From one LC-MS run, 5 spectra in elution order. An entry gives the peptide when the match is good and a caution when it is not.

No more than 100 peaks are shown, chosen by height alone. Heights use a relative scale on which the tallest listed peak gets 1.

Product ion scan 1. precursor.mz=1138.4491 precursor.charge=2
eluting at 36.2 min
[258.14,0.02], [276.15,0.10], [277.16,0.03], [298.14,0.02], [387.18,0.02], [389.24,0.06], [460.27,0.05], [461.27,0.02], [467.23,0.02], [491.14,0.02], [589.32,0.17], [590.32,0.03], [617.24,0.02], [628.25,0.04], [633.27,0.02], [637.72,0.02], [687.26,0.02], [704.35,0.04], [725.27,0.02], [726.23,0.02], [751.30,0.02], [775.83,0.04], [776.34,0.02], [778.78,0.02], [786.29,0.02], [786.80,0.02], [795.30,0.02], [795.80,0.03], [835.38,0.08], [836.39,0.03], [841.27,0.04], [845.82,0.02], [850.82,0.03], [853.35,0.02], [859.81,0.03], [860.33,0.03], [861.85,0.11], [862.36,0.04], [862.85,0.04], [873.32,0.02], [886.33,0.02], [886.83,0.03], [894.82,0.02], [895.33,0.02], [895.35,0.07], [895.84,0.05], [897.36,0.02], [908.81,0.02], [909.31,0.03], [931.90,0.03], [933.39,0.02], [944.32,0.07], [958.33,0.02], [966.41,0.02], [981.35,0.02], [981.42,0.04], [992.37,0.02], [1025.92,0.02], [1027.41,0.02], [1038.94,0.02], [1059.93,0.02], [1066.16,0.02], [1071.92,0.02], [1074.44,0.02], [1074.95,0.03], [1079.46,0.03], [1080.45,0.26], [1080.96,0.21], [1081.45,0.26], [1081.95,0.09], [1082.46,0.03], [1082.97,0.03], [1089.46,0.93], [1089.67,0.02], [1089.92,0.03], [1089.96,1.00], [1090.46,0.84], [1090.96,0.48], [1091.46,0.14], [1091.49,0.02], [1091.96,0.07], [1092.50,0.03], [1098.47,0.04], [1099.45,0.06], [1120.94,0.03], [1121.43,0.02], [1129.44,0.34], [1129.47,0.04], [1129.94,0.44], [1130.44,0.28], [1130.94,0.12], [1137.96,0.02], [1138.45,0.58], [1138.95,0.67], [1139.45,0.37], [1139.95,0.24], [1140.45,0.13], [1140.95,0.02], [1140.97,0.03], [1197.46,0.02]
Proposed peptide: ESVAS(+79.97)GDDRAEEDMDEAIEK (confidence 98%)
Residues the ladder does not order: E1-A4, G6-D7, R9-E11, E12-D13, E19-K20
Annotation: {"258.14": "y2-H2O", "276.15": "y2", "277.16": "y2 isotope", "298.14": "b3-H2O", "387.18": "b4", "389.24": "y3", "460.27": "y4", "461.27": "y4 isotope", "491.14": "internal EDMD", "589.32": "y5", "590.32": "y5 isotope", "628.25": "b7-H3PO4", "704.35": "y6", "726.23": "b7", "775.83": "y13++", "776.34": "y13++ isotope", "795.30": "b15-H3PO4++", "795.80": "b15-H3PO4++ isotope", "835.38": "y7", "841.27": "b8", "853.35": "y15-NH3++", "859.81": "b16-H3PO4++", "861.85": "y15++", "862.36": "y15++ isotope", "895.35": "b17-H3PO4++", "908.81": "b16++", "909.31": "b16++ isotope", "931.90": "y17-H3PO4++", "933.39": "y8-NH3", "944.32": "b17++", "981.42": "y18-H3PO4++", "992.37": "b18-NH3++", "1079.46": "y9", "1089.46": "prec-H3PO4++", "1089.96": "prec-H3PO4++ isotope", "1090.46": "prec-H3PO4++ 2nd isotope", "1090.96": "prec-H3PO4++ 3rd isotope", "1099.45": "b11-H3PO4", "1129.44": "prec-H2O++", "1129.94": "prec-H2O++ isotope", "1130.44": "prec-H2O++ 2nd isotope", "1130.94": "prec-H2O++ 3rd isotope", "1138.45": "prec++", "1138.95": "prec++ isotope", "1139.45": "prec++ 2nd isotope", "1139.95": "prec++ 3rd isotope", "1197.46": "b11"}

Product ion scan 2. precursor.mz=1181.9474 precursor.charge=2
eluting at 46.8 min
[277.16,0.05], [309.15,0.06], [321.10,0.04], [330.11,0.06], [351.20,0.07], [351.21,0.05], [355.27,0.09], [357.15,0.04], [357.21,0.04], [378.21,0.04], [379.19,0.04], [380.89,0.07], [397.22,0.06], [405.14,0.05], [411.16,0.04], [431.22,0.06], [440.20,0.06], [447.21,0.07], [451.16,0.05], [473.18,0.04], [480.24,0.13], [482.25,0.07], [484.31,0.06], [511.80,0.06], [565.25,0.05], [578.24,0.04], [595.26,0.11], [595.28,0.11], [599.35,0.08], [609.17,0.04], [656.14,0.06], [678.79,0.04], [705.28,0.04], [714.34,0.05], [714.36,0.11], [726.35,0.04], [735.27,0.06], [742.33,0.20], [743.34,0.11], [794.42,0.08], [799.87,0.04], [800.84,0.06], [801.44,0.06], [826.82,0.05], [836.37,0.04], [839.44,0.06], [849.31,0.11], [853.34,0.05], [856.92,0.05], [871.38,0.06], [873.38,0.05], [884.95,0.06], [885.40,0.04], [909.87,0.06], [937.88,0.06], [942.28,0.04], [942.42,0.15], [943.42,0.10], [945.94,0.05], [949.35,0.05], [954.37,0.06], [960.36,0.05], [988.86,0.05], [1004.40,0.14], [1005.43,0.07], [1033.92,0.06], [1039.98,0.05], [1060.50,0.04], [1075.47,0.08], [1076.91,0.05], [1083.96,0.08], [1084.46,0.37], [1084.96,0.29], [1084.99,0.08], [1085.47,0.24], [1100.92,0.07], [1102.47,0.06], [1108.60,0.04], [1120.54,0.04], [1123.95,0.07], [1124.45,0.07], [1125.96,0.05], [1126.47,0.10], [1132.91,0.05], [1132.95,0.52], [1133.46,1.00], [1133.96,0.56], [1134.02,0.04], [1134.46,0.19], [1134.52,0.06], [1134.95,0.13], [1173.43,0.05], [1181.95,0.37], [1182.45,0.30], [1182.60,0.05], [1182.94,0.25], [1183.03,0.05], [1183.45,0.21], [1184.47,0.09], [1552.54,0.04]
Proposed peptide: LKLEDDS(+79.97)EES(+79.97)DAEFDEGFK (confidence 99%)
Residues the ladder does not order: L1-L3, S7-D11, G17-K19
Annotation: {"277.16": "y2-NH3", "351.20": "y3", "355.27": "b3", "480.24": "y4", "484.31": "b4", "578.24": "y5-NH3", "595.28": "y5", "599.35": "b5", "714.36": "b6", "742.33": "y6", "743.34": "y6 isotope", "871.38": "y7", "942.42": "y8", "943.42": "y8 isotope", "1126.47": "y10-H3PO4", "1132.95": "prec-H3PO4++", "1133.46": "prec-H3PO4++ isotope", "1133.96": "prec-H3PO4++ 2nd isotope", "1134.46": "prec-H3PO4++ 3rd isotope", "1181.95": "prec++", "1182.45": "prec++ isotope"}

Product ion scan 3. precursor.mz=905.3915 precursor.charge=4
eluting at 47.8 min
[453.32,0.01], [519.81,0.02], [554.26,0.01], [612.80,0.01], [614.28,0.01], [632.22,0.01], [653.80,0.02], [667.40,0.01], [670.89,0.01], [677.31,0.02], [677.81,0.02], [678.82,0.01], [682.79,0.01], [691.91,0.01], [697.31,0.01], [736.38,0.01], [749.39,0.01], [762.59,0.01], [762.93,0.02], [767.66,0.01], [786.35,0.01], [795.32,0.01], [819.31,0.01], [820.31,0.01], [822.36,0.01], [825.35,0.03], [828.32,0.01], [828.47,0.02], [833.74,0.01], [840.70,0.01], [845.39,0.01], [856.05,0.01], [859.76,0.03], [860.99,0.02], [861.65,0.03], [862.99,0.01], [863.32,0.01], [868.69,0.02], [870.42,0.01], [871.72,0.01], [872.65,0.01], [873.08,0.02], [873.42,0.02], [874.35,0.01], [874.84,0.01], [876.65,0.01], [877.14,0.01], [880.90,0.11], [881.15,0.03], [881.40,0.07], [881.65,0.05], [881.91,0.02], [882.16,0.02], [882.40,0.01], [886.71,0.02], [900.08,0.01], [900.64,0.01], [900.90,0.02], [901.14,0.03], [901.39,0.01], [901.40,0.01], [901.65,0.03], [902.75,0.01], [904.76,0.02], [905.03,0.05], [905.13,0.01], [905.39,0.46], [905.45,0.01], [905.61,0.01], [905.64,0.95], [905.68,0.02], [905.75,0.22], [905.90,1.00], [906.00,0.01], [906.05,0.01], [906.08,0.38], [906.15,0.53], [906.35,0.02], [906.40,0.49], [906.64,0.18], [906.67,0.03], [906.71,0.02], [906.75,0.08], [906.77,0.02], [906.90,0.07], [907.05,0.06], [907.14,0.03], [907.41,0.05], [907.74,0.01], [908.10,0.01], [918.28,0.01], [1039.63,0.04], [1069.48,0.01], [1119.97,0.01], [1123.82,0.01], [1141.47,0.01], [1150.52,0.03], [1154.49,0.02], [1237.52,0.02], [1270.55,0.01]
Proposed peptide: NHETDGGS(+79.97)AHGDDDDDGPHFEPVVPLPDKIEVK (confidence 45%) or NHET(+79.97)DGGSAHGDDDDDGPHFEPVVPLPDKIEVK (confidence 40%)
Same sequence; the site is what is uncertain.
Annotation (first sequence): {"519.81": "y9++", "667.40": "y12++", "749.39": "y20+++", "762.59": "b21+++", "762.93": "b21+++ isotope", "828.47": "y7", "859.76": "b16++", "860.99": "b24+++", "880.90": "prec-H3PO4++++", "881.15": "prec-H3PO4++++ isotope", "881.40": "prec-H3PO4++++ 2nd isotope", "881.65": "prec-H3PO4++++ 3rd isotope", "900.90": "prec-H2O++++", "901.14": "prec-NH3++++", "901.39": "prec-NH3++++ isotope", "905.39": "prec++++", "905.64": "prec++++ isotope", "905.90": "prec++++ 2nd isotope"}

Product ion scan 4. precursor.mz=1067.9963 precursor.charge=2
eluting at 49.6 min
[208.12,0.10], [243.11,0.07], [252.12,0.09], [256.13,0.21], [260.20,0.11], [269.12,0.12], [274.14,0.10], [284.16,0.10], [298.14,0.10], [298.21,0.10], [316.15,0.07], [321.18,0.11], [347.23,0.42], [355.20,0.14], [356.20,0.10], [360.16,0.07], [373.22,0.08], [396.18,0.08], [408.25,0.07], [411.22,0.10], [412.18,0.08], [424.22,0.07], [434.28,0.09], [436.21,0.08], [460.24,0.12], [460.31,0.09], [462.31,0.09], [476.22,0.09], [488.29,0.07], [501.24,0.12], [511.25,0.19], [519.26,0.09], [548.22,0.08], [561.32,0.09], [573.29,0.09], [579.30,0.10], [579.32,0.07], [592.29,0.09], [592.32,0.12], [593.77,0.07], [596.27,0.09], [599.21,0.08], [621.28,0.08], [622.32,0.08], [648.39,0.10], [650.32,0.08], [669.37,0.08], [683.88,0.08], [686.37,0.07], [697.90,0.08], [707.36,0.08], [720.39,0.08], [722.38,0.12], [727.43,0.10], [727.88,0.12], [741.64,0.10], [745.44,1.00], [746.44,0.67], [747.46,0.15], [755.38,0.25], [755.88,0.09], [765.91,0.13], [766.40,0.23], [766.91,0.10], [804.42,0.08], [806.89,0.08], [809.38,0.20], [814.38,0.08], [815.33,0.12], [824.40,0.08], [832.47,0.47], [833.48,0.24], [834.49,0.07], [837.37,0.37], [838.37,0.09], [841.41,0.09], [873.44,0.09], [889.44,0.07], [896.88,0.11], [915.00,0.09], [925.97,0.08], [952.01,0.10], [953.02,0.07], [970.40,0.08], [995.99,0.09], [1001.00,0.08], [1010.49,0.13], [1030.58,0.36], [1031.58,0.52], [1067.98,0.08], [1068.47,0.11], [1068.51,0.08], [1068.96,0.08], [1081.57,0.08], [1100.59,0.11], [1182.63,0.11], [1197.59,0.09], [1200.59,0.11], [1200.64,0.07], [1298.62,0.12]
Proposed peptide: TATVSS(+79.97)PLTS(+79.97)PTSPSTLSLK (confidence 80%) or TATVSS(+79.97)PLT(+79.97)SPTSPSTLSLK (confidence 10%) or TATVS(+79.97)SPLTS(+79.97)PTSPSTLSLK (confidence 5%)
Same sequence; the site is what is uncertain.
Annotation (first sequence): {"256.13": "b3-H2O", "260.20": "y2", "274.14": "b3", "347.23": "y3", "355.20": "b4-H2O", "460.24": "b5", "460.31": "y4", "648.39": "y6", "727.43": "y7-H2O", "745.44": "y7", "746.44": "y7 isotope", "809.38": "a8", "832.47": "y8", "833.48": "y8 isotope", "834.49": "y8 2nd isotope", "837.37": "b8", "838.37": "b8 isotope", "1030.58": "y10", "1197.59": "y11", "1200.64": "y12-H3PO4", "1298.62": "y12"}

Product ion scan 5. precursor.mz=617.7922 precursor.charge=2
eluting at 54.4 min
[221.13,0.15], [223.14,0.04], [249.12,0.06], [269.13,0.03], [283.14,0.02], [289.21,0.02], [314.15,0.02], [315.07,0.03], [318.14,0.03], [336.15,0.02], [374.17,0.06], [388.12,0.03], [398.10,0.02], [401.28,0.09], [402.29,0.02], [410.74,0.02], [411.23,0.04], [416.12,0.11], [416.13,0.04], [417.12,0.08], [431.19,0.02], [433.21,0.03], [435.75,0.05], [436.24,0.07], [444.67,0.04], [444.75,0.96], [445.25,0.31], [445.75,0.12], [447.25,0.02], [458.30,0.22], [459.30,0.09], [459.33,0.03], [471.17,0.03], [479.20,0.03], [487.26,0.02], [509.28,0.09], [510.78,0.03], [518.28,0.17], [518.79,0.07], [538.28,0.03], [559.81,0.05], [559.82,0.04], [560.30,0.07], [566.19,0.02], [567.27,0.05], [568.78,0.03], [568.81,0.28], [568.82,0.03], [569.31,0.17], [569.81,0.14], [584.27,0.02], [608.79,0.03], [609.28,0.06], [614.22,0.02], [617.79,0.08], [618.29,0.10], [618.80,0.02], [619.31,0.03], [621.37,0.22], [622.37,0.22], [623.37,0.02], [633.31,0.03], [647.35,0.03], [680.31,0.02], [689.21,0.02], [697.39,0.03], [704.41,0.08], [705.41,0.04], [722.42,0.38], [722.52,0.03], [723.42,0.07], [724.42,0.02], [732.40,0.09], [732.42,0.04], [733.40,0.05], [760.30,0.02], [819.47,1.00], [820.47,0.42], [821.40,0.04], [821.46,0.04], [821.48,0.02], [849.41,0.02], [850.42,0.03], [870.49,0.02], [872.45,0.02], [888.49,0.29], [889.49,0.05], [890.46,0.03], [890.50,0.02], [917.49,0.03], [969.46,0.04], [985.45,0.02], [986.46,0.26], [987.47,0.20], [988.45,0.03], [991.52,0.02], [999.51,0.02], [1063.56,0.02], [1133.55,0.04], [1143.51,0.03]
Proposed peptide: TFS(+79.97)PTYGLLR (confidence 99%)
Residues the ladder does not order: L8-R10
Annotation: {"221.13": "a2", "249.12": "b2", "318.14": "b3-H3PO4", "398.10": "b3-H2O", "401.28": "y3", "402.29": "y3 isotope", "416.12": "b3", "444.75": "y8-H3PO4++", "445.25": "y8-H3PO4++ isotope", "445.75": "y8-H3PO4++ 2nd isotope", "458.30": "y4", "459.30": "y4 isotope", "518.28": "y9-H3PO4++", "518.79": "y9-H3PO4++ isotope", "567.27": "y9++", "568.81": "prec-H3PO4++", "569.31": "prec-H3PO4++ isotope", "569.81": "prec-H3PO4++ 2nd isotope", "608.79": "prec-H2O++", "609.28": "prec-NH3++", "614.22": "b5", "617.79": "prec++", "618.29": "prec++ isotope", "618.80": "prec++ 2nd isotope", "621.37": "y5", "704.41": "y6-H2O", "705.41": "y6-H2O isotope", "722.42": "y6", "723.42": "y6 isotope", "724.42": "y6 2nd isotope", "819.47": "y7", "820.47": "y7 isotope", "849.41": "b8-H3PO4", "888.49": "y8-H3PO4", "889.49": "y8-H3PO4 isotope", "969.46": "y8-NH3", "986.46": "y8", "987.47": "y8 isotope", "1133.55": "y9"}

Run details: Sampled organism(s): Homo sapiens. Proteins were proteolysed with trypsin. The experiment used autoflex as its mass spectrometer.